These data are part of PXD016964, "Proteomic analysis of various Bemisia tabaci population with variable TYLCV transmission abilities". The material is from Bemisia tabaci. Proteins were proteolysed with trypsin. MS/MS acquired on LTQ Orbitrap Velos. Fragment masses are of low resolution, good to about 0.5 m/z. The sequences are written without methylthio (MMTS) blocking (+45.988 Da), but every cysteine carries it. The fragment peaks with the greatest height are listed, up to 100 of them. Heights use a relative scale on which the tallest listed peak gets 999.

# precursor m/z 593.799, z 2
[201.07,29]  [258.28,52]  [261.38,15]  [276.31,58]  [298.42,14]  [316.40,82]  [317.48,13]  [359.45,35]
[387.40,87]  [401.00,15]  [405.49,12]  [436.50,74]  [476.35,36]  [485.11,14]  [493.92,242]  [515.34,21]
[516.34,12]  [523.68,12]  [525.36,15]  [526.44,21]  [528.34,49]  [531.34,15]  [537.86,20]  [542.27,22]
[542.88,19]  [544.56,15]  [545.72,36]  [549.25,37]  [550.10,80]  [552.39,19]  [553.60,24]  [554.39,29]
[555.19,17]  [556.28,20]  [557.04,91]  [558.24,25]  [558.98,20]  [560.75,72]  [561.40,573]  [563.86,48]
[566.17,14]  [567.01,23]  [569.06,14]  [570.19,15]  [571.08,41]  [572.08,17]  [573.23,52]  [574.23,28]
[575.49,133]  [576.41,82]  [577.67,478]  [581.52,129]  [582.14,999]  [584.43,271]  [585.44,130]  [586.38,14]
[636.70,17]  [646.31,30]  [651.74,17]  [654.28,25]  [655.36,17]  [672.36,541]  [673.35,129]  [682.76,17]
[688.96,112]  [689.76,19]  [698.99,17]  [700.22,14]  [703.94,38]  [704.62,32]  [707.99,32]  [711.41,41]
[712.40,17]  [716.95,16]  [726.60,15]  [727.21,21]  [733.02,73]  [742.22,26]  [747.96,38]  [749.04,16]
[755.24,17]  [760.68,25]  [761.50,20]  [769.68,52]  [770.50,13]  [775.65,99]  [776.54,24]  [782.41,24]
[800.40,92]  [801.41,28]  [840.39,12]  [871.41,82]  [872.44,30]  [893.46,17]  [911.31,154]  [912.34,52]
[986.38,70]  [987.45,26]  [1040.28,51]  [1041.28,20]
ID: AEDAKPVAEEK, 0.99
Modifications: none; Formula: C50H83N13O20; Calculated mass: 1185.5877 Da; Cleavages seen: 7 of 10; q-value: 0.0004; Source protein: Neurofilament heavy polypeptide-like protein (A0A7S5HG90); Protein positions: 131-141; Protein's organism: Bemisia tabaci; Neutral mass: 1185.583 Da
Matched peaks: [(201.07, "b2"), (276.31, "y2"), (316.40, "b3"), (387.40, "b4"), (476.35, "y4"), (493.92, "y9++"), (515.34, "b5"), (575.49, "y5"), (654.28, "y6-H2O"), (672.36, "y6"), (673.35, "y6 M+1"), (711.41, "b7"), (712.40, "b7 M+1"), (800.40, "y7"), (801.41, "y7 M+1"), (871.41, "y8"), (872.44, "y8 M+1"), (911.31, "b9"), (912.34, "b9 M+1"), (986.38, "y9"), (987.45, "y9 M+1")]